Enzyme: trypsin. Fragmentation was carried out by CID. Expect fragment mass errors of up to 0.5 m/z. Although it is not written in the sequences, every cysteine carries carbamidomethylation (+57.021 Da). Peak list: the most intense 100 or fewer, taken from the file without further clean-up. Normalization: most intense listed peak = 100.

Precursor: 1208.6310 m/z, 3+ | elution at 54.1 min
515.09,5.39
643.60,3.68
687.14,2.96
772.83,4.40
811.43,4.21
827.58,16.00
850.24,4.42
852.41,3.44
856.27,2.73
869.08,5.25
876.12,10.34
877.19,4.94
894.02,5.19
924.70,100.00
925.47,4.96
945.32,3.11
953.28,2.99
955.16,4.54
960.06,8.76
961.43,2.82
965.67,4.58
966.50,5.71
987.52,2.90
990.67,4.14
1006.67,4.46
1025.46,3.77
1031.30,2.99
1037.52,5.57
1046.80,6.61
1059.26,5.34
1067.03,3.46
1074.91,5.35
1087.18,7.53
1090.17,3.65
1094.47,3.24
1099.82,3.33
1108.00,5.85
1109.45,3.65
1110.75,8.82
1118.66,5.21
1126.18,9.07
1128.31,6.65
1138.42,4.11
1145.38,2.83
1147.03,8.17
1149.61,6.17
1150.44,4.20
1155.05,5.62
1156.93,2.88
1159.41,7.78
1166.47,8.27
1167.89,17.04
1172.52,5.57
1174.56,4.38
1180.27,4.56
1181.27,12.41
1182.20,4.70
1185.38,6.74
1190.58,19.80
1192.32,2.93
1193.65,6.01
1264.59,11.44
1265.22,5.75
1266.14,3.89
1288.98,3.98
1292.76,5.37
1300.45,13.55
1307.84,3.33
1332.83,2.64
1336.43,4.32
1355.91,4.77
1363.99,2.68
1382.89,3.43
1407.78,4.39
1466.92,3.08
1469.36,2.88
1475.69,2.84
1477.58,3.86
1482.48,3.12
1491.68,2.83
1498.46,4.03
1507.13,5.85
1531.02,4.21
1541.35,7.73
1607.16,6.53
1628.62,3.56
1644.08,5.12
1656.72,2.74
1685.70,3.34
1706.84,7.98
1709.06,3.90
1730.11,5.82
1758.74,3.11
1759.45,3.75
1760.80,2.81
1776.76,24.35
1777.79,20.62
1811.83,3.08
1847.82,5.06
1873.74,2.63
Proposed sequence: ALSSGQPQQQAPAPSDAAAPPPPPAAPVAAAPAPVAAGTK (90%)
Modifications: none | Formula: C160H255N45O51 | Calculated mass: 3622.8744 Da | Share of listed intensity explained: 33% | Bonds covered: 7 of 39 | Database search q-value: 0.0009 | Residues the ladder does not order: A1-Q10, A11-D16, P22-A31, P32-K40
Peak identities: 811.43 = y9, 827.58 = y19^2+, 876.12 = y20^2+, 924.70 = y21^2+, 960.06 = y22^2+, 1025.46 = b10, 1031.30 = y24^2+, 1264.59 = b13 or y29^2+, 1300.45 = y30^2+, 1776.76 = b19, 1777.79 = b19 isotope, 1873.74 = b20